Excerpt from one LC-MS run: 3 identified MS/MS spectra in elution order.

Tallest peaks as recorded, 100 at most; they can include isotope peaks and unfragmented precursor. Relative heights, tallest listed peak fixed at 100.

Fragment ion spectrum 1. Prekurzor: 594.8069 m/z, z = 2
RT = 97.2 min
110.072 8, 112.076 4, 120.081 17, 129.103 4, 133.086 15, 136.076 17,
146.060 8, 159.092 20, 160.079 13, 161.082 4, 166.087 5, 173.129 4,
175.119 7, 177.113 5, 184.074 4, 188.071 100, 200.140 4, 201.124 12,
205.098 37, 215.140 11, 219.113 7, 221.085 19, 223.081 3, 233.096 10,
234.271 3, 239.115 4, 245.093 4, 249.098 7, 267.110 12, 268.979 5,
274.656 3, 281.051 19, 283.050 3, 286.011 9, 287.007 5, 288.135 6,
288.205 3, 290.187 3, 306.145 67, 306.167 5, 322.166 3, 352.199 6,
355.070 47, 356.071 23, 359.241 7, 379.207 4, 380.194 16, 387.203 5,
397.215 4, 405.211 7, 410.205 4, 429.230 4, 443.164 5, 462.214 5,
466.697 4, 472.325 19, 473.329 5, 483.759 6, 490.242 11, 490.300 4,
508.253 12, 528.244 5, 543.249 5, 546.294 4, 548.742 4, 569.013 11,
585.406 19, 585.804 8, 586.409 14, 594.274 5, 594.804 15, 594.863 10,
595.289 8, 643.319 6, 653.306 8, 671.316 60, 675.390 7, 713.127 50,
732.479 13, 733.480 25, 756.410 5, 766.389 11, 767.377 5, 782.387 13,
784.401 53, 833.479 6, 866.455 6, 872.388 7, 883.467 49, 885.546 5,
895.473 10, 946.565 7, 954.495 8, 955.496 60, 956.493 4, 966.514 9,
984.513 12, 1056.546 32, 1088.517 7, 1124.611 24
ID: EHLQYIVTW
Posterior probability: 99%
Other candidates: none found
Explained peaks: H immonium 110.07, Y immonium 136.08, W immonium 159.09, y1 205.10, a2 239.12, b2-H2O 249.10, b2 267.11, y2-H2O 288.14, y2 306.15, a3 352.20, int. HLQ 379.21, b3 380.19, y3-H2O 387.20, y3 405.21, b8-H2O^2 483.76, b4-H2O 490.24, b4 508.25, precursor-H2O^2 585.80, precursor^2 594.80, a5 643.32, b5-H2O 653.31, b5 671.32, a6 756.41, b6-H2O 766.39, b6-NH3 767.38, b6 784.40, b7 883.47, b8-H2O 966.51, b8 984.51

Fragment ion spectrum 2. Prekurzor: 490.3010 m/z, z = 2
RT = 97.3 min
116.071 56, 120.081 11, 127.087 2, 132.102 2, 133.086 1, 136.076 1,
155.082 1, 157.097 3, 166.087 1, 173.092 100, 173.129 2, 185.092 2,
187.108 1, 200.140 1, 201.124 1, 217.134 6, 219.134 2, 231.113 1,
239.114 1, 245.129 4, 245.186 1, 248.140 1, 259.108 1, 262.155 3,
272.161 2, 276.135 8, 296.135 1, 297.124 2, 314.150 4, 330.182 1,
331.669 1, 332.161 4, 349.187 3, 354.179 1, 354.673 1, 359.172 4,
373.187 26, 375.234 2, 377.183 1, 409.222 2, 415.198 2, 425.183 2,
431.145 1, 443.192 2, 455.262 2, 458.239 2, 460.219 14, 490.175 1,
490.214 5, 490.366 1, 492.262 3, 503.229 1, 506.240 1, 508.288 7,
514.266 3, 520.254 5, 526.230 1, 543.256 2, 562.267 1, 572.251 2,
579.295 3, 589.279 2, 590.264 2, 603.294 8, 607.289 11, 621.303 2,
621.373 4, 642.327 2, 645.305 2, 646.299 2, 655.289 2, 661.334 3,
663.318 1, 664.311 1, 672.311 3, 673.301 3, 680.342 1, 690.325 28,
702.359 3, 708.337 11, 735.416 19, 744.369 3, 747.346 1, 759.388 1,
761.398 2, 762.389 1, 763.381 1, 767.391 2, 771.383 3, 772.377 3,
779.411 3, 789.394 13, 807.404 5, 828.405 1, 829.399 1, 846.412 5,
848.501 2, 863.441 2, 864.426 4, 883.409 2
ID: THGLVINII
Posterior probability: 90%
Other candidates: none found
Explained peaks: y1 132.10, b2 239.11, y2 245.19, b3 296.14, b4 409.22, b5 508.29, b6 621.37, b7 735.42, b8 848.50

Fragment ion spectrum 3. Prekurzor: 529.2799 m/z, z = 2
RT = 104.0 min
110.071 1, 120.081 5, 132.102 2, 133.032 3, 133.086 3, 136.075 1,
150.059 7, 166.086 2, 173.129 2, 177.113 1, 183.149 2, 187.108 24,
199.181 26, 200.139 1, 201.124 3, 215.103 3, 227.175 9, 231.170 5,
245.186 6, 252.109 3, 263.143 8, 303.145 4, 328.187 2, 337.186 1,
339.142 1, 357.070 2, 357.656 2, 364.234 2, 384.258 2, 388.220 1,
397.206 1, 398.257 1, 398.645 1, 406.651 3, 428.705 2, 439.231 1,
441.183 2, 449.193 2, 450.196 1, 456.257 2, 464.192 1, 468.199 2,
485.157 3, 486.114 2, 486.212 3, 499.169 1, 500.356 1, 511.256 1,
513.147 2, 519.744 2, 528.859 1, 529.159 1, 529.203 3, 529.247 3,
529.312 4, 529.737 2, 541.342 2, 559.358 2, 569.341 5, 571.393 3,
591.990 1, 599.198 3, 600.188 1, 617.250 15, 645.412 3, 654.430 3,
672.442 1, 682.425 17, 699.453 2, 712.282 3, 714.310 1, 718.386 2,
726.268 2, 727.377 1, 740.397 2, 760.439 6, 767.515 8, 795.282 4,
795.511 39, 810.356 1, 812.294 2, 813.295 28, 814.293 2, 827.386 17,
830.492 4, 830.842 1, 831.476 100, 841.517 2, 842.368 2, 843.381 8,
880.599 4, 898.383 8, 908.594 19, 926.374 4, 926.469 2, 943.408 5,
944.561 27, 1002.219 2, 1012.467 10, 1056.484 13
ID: NHSFMPIVL
Posterior probability: 90%
Other candidates: none found
Explained peaks: H immonium 110.07, F immonium 120.08, y1 132.10, y2 231.17, b2 252.11, b3 339.14, b6^2 357.66, b4-H2O 468.20, b4 486.21, b5 617.25, b6 714.31, b7-NH3 810.36, b7 827.39

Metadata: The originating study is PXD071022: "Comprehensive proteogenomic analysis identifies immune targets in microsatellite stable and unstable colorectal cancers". The sample comes from Homo sapiens. Sample details: material: primary tumor tissue (colon); clinical group: colorectal adenocarcinoma; extract: HLA class I peptides (W6/32 immunoprecipitation). The samples were not digested with a protease. Instrument = Orbitrap Ascend.